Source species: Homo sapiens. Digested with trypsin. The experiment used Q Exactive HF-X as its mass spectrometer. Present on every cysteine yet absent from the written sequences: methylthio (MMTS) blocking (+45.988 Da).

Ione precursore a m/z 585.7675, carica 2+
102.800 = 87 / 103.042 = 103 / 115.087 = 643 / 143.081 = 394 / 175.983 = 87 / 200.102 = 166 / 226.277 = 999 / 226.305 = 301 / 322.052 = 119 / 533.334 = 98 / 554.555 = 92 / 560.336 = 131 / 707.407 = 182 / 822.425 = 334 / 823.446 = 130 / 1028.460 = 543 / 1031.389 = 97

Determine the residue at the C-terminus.
The residue is lysine (K).

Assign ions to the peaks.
{"560.336": "y5+", "707.407": "y6+", "822.425": "y7+", "1028.460": "y9+", "143.081": "b2+", "200.102": "b3+", "115.087": "a2+", "322.052": "int GCD"}

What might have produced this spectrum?
AAGCDFTNVVK [confident]

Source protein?
2-iminobutanoate/2-iminopropanoate deaminase (RIDA, P52758), residues 68 to 78.

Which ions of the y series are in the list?
y5, y6, y7 and y9.